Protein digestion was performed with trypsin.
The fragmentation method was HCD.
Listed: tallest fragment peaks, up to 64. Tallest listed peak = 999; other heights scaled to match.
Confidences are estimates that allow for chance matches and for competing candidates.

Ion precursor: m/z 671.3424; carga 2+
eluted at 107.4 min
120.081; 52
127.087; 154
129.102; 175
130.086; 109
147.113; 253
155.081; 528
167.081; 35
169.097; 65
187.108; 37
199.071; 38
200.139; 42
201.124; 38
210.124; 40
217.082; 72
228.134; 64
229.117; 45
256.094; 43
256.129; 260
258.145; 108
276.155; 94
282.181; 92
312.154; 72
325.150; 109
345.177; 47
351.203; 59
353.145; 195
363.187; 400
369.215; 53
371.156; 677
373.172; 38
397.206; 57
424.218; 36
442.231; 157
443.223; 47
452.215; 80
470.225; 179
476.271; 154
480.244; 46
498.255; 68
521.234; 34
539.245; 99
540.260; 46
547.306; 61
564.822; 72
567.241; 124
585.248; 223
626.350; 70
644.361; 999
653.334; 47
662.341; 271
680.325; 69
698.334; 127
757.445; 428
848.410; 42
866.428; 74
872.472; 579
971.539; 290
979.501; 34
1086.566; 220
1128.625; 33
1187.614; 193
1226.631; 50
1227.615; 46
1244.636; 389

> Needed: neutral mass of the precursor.
Applying (m/z − 1.00728) × 2 yields 1340.670 Da.

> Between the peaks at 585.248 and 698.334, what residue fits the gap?
The spacing comes out at 113.086. That corresponds to leucine or isoleucine (L/I), residue mass 113.084.

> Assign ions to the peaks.
127.087 (a2) | 129.102 (y1-H2O) | 130.086 (y1-NH3) | 147.113 (y1) | 155.081 (b2) | 169.097 (internal PA) | 199.071 (internal TD-H2O) | 201.124 (internal LS) | 217.082 (internal TD) | 228.134 (a3) | 229.117 (internal DL) | 256.129 (b3) | 258.145 (y2-H2O) | 276.155 (y2) | 282.181 (internal LPA) | 345.177 (y3-H2O) | 353.145 (b4-H2O) | 363.187 (y3) | 369.215 (internal PALS) | 371.156 (b4) | 373.172 (internal GTDV) | 397.206 (internal DLPA) | 442.231 (a5) | 452.215 (b5-H2O) | 470.225 (b5) | 476.271 (y4) | 498.255 (internal PALSE) | 547.306 (y5) | 567.241 (b6-H2O) | 585.248 (b6) | 626.350 (y6-H2O) | 644.361 (y6) | 662.341 (prec-H2O 2+) | 680.325 (b7-H2O) | 698.334 (b7) | 757.445 (y7) | 848.410 (b9-H2O) | 866.428 (b9) | 872.472 (y8) | 971.539 (y9) | 979.501 (b10) | 1086.566 (y10) | 1187.614 (y11) | 1226.631 (y12-H2O) | 1227.615 (y12-NH3) | 1244.636 (y12)

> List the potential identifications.
- PGTDVDLPALSEK, probable, 90%

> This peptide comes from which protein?
Pyruvate kinase (CDC19, P46614, Candida albicans), residues 186 to 198.

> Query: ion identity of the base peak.
m/z 644.361 is y6: the last 6 residues (PALSEK), charge 1+.

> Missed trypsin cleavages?
None present.